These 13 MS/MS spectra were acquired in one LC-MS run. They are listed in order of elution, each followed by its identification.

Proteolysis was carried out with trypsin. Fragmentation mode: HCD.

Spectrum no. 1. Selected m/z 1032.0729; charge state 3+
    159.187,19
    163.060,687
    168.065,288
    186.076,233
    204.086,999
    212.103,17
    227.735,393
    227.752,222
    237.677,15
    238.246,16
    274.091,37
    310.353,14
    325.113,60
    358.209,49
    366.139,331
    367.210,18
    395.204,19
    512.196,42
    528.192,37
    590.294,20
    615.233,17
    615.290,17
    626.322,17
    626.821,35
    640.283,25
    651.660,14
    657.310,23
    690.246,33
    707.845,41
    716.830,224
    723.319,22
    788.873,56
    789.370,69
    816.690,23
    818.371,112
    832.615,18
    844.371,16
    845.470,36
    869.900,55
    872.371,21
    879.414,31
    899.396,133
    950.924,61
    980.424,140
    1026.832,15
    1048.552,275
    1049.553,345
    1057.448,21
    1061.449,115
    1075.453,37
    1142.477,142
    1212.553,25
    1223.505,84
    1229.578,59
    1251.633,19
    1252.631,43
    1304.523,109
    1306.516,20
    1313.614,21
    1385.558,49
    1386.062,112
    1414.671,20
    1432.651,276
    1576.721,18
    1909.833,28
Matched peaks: {"y3": 358.209, "y5": 590.294, "b4": 395.204, "b6": 640.283, "b8": 872.371, "b7-H2O": 723.319, "a4": 367.210, "oxonium HexNAc-2H2O": 168.065, "oxonium HexNAc-H2O": 186.076, "oxonium HexNAc": 204.086, "oxonium HexHexNAc": 366.139, "oxonium Hex2HexNAc": 528.192, "Y0²⁺": 615.290, "Y1²⁺": 716.830, "Y2²⁺": 818.371, "Y3²⁺": 899.396, "Y4²⁺": 980.424, "Y5²⁺": 1061.449, "Y0": 1229.578, "Y1": 1432.651, "int PN": 212.103}
Call: SVAHNMTMPNK with an N-glycan of about 1865 Da, composition not settled
Chance of being right: 90%
Not ruled out: none close
Precursor neutral mass: 3093.197 Da

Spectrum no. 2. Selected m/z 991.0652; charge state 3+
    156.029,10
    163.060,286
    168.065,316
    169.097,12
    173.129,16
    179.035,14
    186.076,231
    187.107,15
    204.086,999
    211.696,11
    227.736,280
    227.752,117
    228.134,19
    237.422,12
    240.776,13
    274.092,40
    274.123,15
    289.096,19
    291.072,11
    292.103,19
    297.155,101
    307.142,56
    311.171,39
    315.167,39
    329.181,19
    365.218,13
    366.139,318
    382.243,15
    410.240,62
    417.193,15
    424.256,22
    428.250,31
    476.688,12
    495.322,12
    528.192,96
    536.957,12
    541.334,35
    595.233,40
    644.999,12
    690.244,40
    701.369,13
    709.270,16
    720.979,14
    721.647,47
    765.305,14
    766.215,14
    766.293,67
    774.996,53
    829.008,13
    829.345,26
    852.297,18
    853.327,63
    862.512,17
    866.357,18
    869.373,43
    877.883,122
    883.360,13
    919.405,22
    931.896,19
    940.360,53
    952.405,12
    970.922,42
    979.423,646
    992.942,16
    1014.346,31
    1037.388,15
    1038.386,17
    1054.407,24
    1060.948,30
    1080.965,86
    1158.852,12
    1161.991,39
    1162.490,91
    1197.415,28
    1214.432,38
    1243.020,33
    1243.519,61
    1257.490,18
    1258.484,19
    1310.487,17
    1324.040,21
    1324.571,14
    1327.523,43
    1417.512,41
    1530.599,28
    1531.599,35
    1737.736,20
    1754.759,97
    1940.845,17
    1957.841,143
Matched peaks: {"y2": 307.142, "y4": 595.233, "y5": 709.270, "y6": 766.293, "y7": 853.327, "y8": 940.360, "y9": 1054.407, "y10": 1214.432, "y11": 1327.523, "b3": 228.134, "b4": 315.167, "b5": 428.250, "b6": 541.334, "b7": 701.369, "y3-H2O": 417.193, "y10-NH3": 1197.415, "y11-NH3": 1310.487, "b4-H2O": 297.155, "b5-H2O": 410.240, "oxonium HexNAc-2H2O": 168.065, "oxonium HexNAc-H2O": 186.076, "oxonium HexNAc": 204.086, "oxonium HexHexNAc": 366.139, "oxonium Hex2HexNAc": 528.192, "Y2³⁺": 720.979, "Y3³⁺": 774.996, "Y4³⁺": 829.008, "Y0²⁺": 877.883, "Y1²⁺": 979.423, "Y2²⁺": 1080.965, "Y3²⁺": 1161.991, "Y4²⁺": 1243.020, "Y5²⁺": 1324.040, "Y0": 1754.759, "Y1": 1957.841, "int VS-H2O": 169.097, "int VS": 187.107, "int LC[+57.0215]": 274.123, "int C[+57.0215]Q": 289.096, "Y4³⁺ isotope": 829.345, "Y3²⁺ isotope": 1162.490, "Y4²⁺ isotope": 1243.519}
Call: GAVSILC[+57.0215]NSSGNC[+57.0215]QC[+57.0215]K, glycosylated (about 1216 Da of glycan, composition uncertain)
Chance of being right: 90%
Not ruled out: none close
Precursor neutral mass: 2970.174 Da

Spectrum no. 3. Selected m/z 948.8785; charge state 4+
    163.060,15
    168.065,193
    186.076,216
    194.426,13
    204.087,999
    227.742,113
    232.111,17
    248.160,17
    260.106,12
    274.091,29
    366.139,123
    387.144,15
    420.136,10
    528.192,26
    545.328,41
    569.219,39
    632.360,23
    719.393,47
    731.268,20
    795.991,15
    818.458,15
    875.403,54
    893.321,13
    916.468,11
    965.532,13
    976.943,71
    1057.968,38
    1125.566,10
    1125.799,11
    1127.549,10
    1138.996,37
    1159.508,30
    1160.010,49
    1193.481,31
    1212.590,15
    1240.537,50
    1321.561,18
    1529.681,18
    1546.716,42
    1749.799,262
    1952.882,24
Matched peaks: {"y2": 248.160, "y5": 545.328, "y6": 632.360, "y7": 719.393, "y8": 818.458, "y9": 965.532, "y10": 1125.566, "y11": 1212.590, "oxonium HexNAc-2H2O": 168.065, "oxonium HexNAc-H2O": 186.076, "oxonium HexNAc": 204.087, "oxonium NeuAc-H2O": 274.091, "oxonium HexHexNAc": 366.139, "oxonium Hex2HexNAc": 528.192, "Y1²⁺": 875.403, "Y2²⁺": 976.943, "Y3²⁺": 1057.968, "Y4²⁺": 1138.996, "Y0": 1546.716, "Y1": 1749.799, "Y2": 1952.882}
Call: GNYSC[+57.0215]FVSSPSITK plus an N-glycan near 2246 Da; its composition is open
Chance of being right: 90%
Not ruled out: none close
Precursor neutral mass: 3791.485 Da

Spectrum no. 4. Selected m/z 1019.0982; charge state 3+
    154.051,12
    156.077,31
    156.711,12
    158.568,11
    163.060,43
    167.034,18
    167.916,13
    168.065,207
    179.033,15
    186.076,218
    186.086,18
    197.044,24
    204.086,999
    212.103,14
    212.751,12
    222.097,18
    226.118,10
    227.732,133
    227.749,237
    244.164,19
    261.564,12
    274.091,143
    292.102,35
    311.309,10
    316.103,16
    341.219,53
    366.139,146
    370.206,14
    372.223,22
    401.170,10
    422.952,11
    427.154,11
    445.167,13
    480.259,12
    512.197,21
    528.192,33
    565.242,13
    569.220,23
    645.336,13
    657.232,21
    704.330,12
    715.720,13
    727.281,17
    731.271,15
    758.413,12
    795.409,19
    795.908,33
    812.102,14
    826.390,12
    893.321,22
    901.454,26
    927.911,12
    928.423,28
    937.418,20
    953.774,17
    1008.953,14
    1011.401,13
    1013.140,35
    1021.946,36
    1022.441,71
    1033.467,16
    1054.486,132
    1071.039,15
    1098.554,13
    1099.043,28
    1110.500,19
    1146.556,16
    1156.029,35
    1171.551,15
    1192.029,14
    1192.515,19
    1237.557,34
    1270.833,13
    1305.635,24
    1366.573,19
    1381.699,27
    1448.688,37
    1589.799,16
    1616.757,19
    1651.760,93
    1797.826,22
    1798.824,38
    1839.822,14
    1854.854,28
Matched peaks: {"y4": 372.223, "y6": 645.336, "y7": 758.413, "y9": 1033.467, "y10": 1146.556, "oxonium HexNAc-2H2O": 168.065, "oxonium HexNAc-H2O": 186.076, "oxonium HexNAc": 204.086, "oxonium HexHexNAc": 366.139, "oxonium HexHexNAcFuc": 512.197, "oxonium Hex2HexNAc": 528.192, "Y1²⁺": 826.390, "Y2²⁺": 927.911, "Y3²⁺": 1008.953, "Y0": 1448.688, "Y1": 1651.760, "Y1+Fuc": 1797.826, "Y2": 1854.854, "int GPA": 226.118, "Y1+Fuc isotope": 1798.824}
Call: NSTLC[+57.0215]DLC[+57.0215]IGPAK with an N-glycan of about 1607 Da, composition not settled
Chance of being right: 90%
Not ruled out: none close
Precursor neutral mass: 3054.273 Da

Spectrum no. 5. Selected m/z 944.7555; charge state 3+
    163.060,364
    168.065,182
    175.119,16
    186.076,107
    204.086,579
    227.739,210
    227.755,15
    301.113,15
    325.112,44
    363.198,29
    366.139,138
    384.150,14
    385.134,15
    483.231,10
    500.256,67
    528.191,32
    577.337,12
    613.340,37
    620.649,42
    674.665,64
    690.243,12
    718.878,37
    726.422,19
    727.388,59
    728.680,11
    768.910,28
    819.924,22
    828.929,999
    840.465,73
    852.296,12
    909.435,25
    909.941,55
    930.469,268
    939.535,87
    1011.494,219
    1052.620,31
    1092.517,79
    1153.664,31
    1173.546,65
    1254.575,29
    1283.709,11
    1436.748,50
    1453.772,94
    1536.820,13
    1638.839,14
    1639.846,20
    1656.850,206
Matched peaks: {"y1": 175.119, "y3": 363.198, "y4": 500.256, "y5": 613.340, "y6": 726.422, "y7": 840.465, "y8": 939.535, "y9": 1052.620, "y10": 1153.664, "y10²⁺": 577.337, "b3": 301.113, "y4-NH3": 483.231, "b4-H2O": 384.150, "b4-NH3": 385.134, "oxonium HexNAc-2H2O": 168.065, "oxonium HexNAc-H2O": 186.076, "oxonium HexNAc": 204.086, "oxonium HexHexNAc": 366.139, "oxonium Hex2HexNAc": 528.191, "Y2³⁺": 620.649, "Y3³⁺": 674.665, "Y0²⁺": 727.388, "Y4³⁺": 728.680, "Y1²⁺": 828.929, "Y2²⁺": 930.469, "Y3²⁺": 1011.494, "Y4²⁺": 1092.517, "Y5²⁺": 1173.546, "Y0": 1453.772, "Y1": 1656.850}
Call: GN[+1378.4757]ETIVNLIHSTR
Chance of being right: 90%
Not ruled out: none close
Calculated monoisotopic mass: 2831.2442 Da; Intensity explained: 79%; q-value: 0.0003; Precursor neutral mass: 2831.245 Da

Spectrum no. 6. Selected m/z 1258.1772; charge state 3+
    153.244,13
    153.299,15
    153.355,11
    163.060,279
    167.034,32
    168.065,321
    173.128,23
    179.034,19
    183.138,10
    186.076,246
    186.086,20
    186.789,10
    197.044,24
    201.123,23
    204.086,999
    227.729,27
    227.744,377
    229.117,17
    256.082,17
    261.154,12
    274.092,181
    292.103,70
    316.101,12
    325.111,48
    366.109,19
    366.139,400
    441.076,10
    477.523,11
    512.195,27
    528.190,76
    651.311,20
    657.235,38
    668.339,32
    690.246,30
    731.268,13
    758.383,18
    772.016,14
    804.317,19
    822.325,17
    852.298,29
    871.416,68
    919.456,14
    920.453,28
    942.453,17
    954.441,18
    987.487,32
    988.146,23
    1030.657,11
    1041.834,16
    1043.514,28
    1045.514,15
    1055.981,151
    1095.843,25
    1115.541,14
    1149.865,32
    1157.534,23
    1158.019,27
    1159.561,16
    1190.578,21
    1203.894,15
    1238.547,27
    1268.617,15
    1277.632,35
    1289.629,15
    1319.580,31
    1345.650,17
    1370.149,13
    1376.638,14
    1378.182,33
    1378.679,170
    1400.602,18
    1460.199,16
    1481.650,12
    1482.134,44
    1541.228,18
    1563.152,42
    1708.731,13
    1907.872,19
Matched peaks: {"y2": 261.154, "y5": 668.339, "y8": 987.487, "b2": 201.123, "b7": 822.325, "y5-NH3": 651.311, "y11-H2O": 1345.650, "b7-H2O": 804.317, "b12-H2O": 1319.580, "a2": 173.128, "oxonium HexNAc-2H2O": 168.065, "oxonium HexNAc-H2O": 186.076, "oxonium HexNAc": 204.086, "oxonium HexHexNAc": 366.139, "oxonium Hex2HexNAc": 528.190, "Y2³⁺": 772.016, "Y0²⁺": 954.441, "Y1²⁺": 1055.981, "Y3²⁺": 1238.547, "Y5²⁺": 1400.602, "Y0": 1907.872, "int LD": 229.117}
Call: SLDNDNYVFTAPYFNK, glycosylated (about 1865 Da of glycan, composition uncertain)
Chance of being right: 90%
Not ruled out: none close
Precursor neutral mass: 3771.510 Da

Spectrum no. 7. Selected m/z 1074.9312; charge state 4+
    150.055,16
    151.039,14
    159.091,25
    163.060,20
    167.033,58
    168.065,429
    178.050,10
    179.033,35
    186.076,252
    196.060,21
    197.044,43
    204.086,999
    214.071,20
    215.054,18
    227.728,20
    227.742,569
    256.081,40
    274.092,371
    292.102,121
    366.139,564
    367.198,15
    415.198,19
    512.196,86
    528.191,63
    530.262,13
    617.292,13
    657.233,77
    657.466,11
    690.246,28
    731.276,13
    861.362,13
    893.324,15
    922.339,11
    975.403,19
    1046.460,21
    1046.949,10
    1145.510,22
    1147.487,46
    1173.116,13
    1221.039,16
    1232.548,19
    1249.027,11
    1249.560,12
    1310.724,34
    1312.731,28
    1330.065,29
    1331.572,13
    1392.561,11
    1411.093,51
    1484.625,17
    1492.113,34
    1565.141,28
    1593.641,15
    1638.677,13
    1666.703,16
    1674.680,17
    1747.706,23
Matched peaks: {"y3": 367.198, "y4": 530.262, "y5": 617.292, "y7": 861.362, "y8": 975.403, "y10": 1145.510, "y11": 1232.548, "y12": 1392.561, "b3": 415.198, "oxonium HexNAc-2H2O": 168.065, "oxonium HexNAc-H2O": 186.076, "oxonium HexNAc": 204.086, "oxonium NeuAc-H2O": 274.092, "oxonium NeuAc": 292.102, "oxonium HexHexNAc": 366.139, "oxonium HexHexNAcFuc": 512.196, "oxonium Hex2HexNAc": 528.191, "oxonium HexHexNAcNeuAc": 657.233, "Y2²⁺": 1249.027, "Y3²⁺": 1330.065, "Y4²⁺": 1411.093, "Y5²⁺": 1492.113, "imm W": 159.091}
Call: LDWLGNC[+57.0215]SGLNDESYGYK carrying about 2206 Da of N-glycan of unsettled composition
Chance of being right: 90%
Not ruled out: none close
Precursor neutral mass: 4295.696 Da

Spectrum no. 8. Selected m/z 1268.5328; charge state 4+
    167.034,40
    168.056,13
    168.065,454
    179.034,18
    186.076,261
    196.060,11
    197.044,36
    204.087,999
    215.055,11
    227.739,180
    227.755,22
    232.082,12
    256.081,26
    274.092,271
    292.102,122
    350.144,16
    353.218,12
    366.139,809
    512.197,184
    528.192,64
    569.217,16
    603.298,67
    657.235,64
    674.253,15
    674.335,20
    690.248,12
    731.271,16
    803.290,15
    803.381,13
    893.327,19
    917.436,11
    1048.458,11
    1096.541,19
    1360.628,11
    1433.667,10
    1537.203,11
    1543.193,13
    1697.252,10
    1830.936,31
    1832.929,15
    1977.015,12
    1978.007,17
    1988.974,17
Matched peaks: {"y5": 603.298, "y6": 674.335, "y7": 803.381, "y8": 917.436, "y9": 1048.458, "b4-H2O": 353.218, "oxonium HexNAc-2H2O": 168.065, "oxonium HexNAc-H2O": 186.076, "oxonium HexNAc": 204.087, "oxonium NeuAc-H2O": 274.092, "oxonium NeuAc": 292.102, "oxonium HexHexNAc": 366.139, "oxonium HexHexNAcFuc": 512.197, "oxonium Hex2HexNAc": 528.192, "oxonium HexHexNAcNeuAc": 657.235, "Y1²⁺": 1096.541, "Y0": 1988.974}
Call: AVISLLN[+3081.0947]ETMNEAPEETK at M+1
Chance of being right: 90%
Not ruled out: none close
Calculated monoisotopic mass: 5069.0720 Da; Intensity explained: 85%; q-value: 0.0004; Precursor neutral mass: 5070.102 Da (M+1 peak)

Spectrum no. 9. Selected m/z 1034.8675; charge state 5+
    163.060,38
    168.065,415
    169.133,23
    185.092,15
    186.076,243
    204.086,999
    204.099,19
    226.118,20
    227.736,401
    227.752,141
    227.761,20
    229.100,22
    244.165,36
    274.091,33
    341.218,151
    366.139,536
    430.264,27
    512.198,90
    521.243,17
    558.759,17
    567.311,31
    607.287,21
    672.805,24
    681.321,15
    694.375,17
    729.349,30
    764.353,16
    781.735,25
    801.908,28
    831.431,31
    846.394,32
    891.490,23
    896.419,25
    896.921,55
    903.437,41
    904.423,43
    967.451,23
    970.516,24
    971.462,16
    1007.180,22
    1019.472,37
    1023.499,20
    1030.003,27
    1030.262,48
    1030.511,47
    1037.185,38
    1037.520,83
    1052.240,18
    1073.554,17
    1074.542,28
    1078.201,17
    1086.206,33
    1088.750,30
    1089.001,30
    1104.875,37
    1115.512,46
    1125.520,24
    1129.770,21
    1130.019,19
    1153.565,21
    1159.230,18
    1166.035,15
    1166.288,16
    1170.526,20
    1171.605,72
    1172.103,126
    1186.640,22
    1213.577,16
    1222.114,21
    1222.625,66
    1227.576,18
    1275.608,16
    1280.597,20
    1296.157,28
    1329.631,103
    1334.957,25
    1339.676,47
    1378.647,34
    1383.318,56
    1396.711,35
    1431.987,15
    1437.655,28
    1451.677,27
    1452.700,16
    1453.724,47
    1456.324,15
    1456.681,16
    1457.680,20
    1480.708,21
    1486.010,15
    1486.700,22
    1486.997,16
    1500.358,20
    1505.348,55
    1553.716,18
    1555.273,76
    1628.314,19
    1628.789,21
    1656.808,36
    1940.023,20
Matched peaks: {"y4": 430.264, "y6": 694.375, "y7": 831.431, "y9": 1073.554, "y10": 1186.640, "y17": 1940.023, "y17²⁺": 970.516, "b6": 681.321, "b9": 967.451, "b19-NH3²⁺": 1030.003, "oxonium HexNAc-2H2O": 168.065, "oxonium HexNAc-H2O": 186.076, "oxonium HexNAc": 204.086, "oxonium HexHexNAc": 366.139, "oxonium HexHexNAcFuc": 512.198, "Y1³⁺": 1037.185, "Y2³⁺": 1104.875, "Y2+Fuc³⁺": 1153.565, "Y0²⁺": 1453.724, "Y1²⁺": 1555.273, "Y1+Fuc²⁺": 1628.314, "Y2²⁺": 1656.808, "int PS": 185.092, "int PQ": 226.118, "int QVL": 341.218, "b19-NH3²⁺ isotope": 1030.511, "Y1³⁺ isotope": 1037.520}
Call: VDHESLNATPQVAMQVLEIHYTPSVK with an N-glycan of about 2264 Da, composition not settled
Chance of being right: 90%
Not ruled out: none close
Precursor neutral mass: 5169.301 Da

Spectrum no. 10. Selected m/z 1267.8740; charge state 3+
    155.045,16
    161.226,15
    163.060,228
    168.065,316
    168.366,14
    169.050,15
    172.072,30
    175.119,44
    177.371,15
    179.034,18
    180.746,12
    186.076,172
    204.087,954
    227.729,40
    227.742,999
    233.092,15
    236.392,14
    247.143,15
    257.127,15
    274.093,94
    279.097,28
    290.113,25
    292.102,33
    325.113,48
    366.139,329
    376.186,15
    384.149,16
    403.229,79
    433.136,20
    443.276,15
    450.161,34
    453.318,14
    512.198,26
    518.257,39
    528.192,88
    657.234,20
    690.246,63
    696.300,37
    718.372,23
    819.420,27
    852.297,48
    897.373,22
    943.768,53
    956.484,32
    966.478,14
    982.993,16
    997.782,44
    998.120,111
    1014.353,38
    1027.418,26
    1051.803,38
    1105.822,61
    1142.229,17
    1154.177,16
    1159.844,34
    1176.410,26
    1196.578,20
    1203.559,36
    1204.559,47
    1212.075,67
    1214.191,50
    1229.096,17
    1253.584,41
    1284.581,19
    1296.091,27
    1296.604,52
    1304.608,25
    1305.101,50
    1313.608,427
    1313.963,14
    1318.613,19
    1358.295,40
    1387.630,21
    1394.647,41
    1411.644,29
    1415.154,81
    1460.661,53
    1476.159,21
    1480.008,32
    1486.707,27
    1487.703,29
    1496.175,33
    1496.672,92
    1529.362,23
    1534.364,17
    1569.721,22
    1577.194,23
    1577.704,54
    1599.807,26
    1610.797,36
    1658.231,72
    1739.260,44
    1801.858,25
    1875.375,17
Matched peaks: {"y1": 175.119, "y3": 403.229, "y4": 518.257, "y6": 718.372, "y7": 819.420, "y8": 956.484, "b2": 172.072, "b4": 450.161, "b6": 696.300, "b9": 1027.418, "b2-NH3": 155.045, "b4-NH3": 433.136, "oxonium HexNAc-2H2O": 168.065, "oxonium HexNAc-H2O": 186.076, "oxonium HexNAc": 204.087, "oxonium HexHexNAc": 366.139, "oxonium Hex2HexNAc": 528.192, "Y2³⁺": 943.768, "Y3³⁺": 997.782, "Y4³⁺": 1051.803, "Y5³⁺": 1105.822, "Y0²⁺": 1212.075, "Y1²⁺": 1313.608, "Y2²⁺": 1415.154, "Y3²⁺": 1496.175, "Y4²⁺": 1577.194, "Y5²⁺": 1658.231, "int FV": 247.143, "int YD": 279.097, "int FVE": 376.186, "Y3³⁺ isotope": 998.120, "Y3²⁺ isotope": 1496.672, "Y4²⁺ isotope": 1577.704}
Call: GNYDFVEAMIVNNHTSLDVER, glycosylated (about 1378 Da of glycan, composition uncertain)
Chance of being right: 90%
Not ruled out: none close
Precursor neutral mass: 3800.600 Da

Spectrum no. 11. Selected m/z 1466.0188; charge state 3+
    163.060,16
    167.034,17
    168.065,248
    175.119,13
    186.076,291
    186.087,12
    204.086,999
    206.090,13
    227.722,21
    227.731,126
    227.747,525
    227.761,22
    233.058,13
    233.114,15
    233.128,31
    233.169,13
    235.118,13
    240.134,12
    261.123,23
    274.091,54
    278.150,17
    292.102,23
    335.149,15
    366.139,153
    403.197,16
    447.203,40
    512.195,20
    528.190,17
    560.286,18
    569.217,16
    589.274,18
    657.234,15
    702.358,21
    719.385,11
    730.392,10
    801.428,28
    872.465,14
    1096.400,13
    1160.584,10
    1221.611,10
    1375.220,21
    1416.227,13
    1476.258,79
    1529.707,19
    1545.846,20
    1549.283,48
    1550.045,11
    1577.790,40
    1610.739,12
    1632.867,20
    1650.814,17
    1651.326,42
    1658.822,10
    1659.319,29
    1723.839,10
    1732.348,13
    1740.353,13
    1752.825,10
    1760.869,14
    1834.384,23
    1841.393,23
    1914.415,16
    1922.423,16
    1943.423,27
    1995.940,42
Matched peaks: {"y1": 175.119, "y2": 335.149, "y6": 719.385, "b3": 240.134, "b4": 403.197, "b5": 589.274, "b6": 702.358, "b7": 801.428, "b8": 872.465, "b14": 1545.846, "oxonium HexNAc-2H2O": 168.065, "oxonium HexNAc-H2O": 186.076, "oxonium HexNAc": 204.086, "oxonium HexHexNAc": 366.139, "oxonium HexHexNAcFuc": 512.195, "oxonium Hex2HexNAc": 528.190, "Y1²⁺": 1476.258, "Y1+Fuc²⁺": 1549.283, "Y2²⁺": 1577.790, "Y2+Fuc²⁺": 1650.814, "Y3²⁺": 1658.822, "int PY-CO": 233.128, "int PH": 235.118, "int PY": 261.123, "int PYW": 447.203, "int PYWI": 560.286, "int PYWIVA": 730.392, "Y2+Fuc²⁺ isotope": 1651.326, "Y3²⁺ isotope": 1659.319}
Call: AAPYWIVAPHNLVLSPGENGTLIC[+57.0215]R carrying about 1648 Da of N-glycan of unsettled composition
Chance of being right: 90%
Not ruled out: none close
Precursor neutral mass: 4395.035 Da

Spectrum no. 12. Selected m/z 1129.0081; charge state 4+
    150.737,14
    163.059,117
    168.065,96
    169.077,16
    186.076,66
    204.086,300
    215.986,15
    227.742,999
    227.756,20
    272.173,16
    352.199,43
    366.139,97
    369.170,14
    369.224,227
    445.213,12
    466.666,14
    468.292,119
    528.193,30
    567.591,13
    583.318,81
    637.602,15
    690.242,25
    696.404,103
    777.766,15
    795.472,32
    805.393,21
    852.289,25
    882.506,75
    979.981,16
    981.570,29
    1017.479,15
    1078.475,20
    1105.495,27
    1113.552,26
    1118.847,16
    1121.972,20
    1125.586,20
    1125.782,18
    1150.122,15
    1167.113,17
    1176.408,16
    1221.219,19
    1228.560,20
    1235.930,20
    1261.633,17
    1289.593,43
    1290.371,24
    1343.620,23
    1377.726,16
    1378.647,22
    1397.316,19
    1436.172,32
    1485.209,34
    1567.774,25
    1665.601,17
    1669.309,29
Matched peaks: {"y2": 272.173, "y3": 369.224, "y4": 468.292, "y5": 583.318, "y6": 696.404, "y7": 795.472, "y8": 882.506, "y9": 981.570, "y3-NH3": 352.199, "oxonium HexNAc-2H2O": 168.065, "oxonium HexNAc-H2O": 186.076, "oxonium HexNAc": 204.086, "oxonium HexHexNAc": 366.139, "oxonium Hex2HexNAc": 528.193, "Y0²⁺": 1567.774, "Y1²⁺": 1669.309}
Call: AVYQC[+57.0215]N[+1378.4757]TSNEHGYLLANAFVSVLDVPPR
Chance of being right: 90%
Not ruled out: none close
Calculated monoisotopic mass: 4512.0048 Da; Intensity explained: 42%; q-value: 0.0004; Precursor neutral mass: 4512.003 Da

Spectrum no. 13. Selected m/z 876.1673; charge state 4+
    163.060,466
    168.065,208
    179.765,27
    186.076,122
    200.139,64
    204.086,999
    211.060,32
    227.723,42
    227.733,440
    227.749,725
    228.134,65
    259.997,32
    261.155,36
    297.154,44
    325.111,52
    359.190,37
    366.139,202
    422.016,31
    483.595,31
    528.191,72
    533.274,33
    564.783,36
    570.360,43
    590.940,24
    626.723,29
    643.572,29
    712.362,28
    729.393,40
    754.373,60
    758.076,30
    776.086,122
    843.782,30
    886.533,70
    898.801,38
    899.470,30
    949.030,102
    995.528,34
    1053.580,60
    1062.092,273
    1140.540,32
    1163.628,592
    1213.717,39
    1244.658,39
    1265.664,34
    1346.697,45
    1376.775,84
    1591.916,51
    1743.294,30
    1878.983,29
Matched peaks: {"y2": 261.155, "y5": 570.360, "y8": 886.533, "y11": 1213.717, "y12": 1376.775, "b2": 228.134, "b5": 533.274, "b3-H2O": 297.154, "b7-H2O": 729.393, "a2": 200.139, "oxonium HexNAc-2H2O": 168.065, "oxonium HexNAc-H2O": 186.076, "oxonium HexNAc": 204.086, "oxonium HexHexNAc": 366.139, "oxonium Hex2HexNAc": 528.191, "Y1³⁺": 776.086, "Y2³⁺": 843.782, "Y0²⁺": 1062.092, "Y1²⁺": 1163.628}
Call: N[+1378.4757]LSFATIYDVLSTKPVLNK
Chance of being right: 90%
Not ruled out: none close
Calculated monoisotopic mass: 3500.6431 Da; Intensity explained: 54%; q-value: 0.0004; Precursor neutral mass: 3500.640 Da